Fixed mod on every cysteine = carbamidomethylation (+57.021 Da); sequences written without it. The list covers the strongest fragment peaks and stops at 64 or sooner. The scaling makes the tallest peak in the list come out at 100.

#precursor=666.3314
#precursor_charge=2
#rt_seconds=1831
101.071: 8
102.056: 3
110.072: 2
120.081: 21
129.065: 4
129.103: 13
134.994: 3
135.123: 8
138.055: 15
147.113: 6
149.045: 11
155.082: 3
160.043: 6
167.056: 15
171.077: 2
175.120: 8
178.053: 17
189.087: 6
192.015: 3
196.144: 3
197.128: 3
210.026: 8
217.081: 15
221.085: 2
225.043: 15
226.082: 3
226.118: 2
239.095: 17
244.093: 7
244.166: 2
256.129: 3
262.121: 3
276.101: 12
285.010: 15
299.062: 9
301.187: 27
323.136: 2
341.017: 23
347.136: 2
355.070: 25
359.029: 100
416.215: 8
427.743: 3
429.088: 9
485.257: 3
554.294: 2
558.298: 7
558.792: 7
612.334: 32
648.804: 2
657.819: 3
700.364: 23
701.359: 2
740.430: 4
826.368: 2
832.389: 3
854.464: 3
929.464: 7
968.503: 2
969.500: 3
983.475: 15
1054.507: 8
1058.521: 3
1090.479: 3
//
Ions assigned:
y1+	147.113
y2+	244.166
y3+	301.187
y4+	416.215
y6+	612.334
y7+	740.430
y8+	854.464
y8++	427.743
y9+	968.503
y10++	558.298
b2+	217.081
y1-H2O+	129.103
a2+	189.087
precursor-NH3++	657.819
imm. F	120.081
y9+ isotope	969.500
Best hit: TDFNNKPVN[Deamidated]GPK (very strong, 99%)
Elemental formula: C58H90N16O20; Share of listed intensity explained: 26%; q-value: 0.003; Protein: Methylcytosine dioxygenase TET1 (Tet1, Q3URK3); Protein's organism: Mus musculus; Neutral mass: 1330.648 Da; Residues the ladder does not order: T1-D2, P7-V8

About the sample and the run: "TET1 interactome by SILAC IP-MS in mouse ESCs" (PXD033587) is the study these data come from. The biological material was derived from Mus musculus. The study asks whether TET1 has catalytic activity-independent functions at bivalent genes in mouse embryonic stem cells by mapping its protein interactome. FLAG-tagged TET1 immunoprecipitates were compared with empty-vector immunoprecipitates by SILAC, in two label-swapped biological replicates. Sample conditions: material: embryonic stem cells; silac mix: Tet1 FLAG IP (light) vs empty vector IP (heavy). The protein sample was treated with trypsin for digestion. Note that the data were acquired on LTQ Orbitrap Velos with HCD fragmentation.